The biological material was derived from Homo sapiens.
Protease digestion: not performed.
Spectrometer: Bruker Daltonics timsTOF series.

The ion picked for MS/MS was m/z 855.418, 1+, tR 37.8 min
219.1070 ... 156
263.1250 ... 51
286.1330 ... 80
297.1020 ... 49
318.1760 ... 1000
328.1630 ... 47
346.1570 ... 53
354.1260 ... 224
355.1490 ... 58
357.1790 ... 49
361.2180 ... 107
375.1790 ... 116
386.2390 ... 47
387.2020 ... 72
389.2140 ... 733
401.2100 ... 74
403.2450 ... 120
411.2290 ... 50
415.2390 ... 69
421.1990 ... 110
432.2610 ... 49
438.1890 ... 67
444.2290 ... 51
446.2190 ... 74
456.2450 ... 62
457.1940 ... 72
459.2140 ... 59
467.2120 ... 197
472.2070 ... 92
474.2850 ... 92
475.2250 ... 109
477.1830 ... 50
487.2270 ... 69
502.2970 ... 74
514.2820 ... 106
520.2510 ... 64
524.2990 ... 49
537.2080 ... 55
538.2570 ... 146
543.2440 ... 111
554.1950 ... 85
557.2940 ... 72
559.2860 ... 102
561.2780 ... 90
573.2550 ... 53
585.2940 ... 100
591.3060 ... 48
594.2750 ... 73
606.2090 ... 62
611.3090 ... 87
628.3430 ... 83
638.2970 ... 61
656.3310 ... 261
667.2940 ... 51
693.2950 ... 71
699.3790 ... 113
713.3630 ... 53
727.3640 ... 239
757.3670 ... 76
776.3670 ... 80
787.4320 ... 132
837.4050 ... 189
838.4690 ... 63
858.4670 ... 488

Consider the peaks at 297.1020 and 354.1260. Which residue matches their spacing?
The spacing of 57.0240 matches glycine (G), whose residue mass is 57.0215.

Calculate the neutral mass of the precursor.
854.411 Da, i.e. (m/z − 1.00728) × 1.

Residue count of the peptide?
Residue count: 8.

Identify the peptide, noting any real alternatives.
{"AFVAIGDY": "99%"}

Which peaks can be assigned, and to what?
297.1020	y(2)
354.1260	y(3)
467.2120	y(4)
538.2570	y(5)
219.1070	b(2)
318.1760	b(3)
389.2140	b(4)
502.2970	b(5)
520.2510	y(5)-H2O
656.3310	b(7)-H2O
361.2180	a(4)
837.4050	p-H2O
286.1330	internal IGD
357.1790	internal AIGD

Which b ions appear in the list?
b2, b3, b4 and b5.

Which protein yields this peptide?
Small ribosomal subunit protein uS5 (RPS2, P15880), residues 126 to 133.

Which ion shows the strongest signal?
The signal at m/z 318.1760 corresponds to b(3), namely the first 3 residues (AFV), charge 1+.

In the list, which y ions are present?
y2, y3, y4 and y5.